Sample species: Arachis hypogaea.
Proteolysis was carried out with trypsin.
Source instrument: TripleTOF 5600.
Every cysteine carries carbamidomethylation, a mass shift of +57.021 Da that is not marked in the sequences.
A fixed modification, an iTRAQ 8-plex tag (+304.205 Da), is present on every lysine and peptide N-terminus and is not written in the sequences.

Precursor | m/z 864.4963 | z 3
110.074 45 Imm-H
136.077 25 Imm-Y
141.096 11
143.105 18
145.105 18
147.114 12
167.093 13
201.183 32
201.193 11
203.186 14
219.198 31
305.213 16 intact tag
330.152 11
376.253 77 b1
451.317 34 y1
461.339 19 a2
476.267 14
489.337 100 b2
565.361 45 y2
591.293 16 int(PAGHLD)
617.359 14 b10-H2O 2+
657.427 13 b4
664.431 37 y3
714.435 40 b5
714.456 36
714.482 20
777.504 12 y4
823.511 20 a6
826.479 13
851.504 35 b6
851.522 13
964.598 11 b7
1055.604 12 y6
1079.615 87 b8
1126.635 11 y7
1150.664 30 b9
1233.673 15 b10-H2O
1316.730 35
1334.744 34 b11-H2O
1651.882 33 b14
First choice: ALPAGHLDATTLADYLVNK [99%]
Elemental formula: C103[13C]14H191N29[15N]2O34
Theoretical neutral mass: 2590.4580 Da
Bond coverage: 15 of 18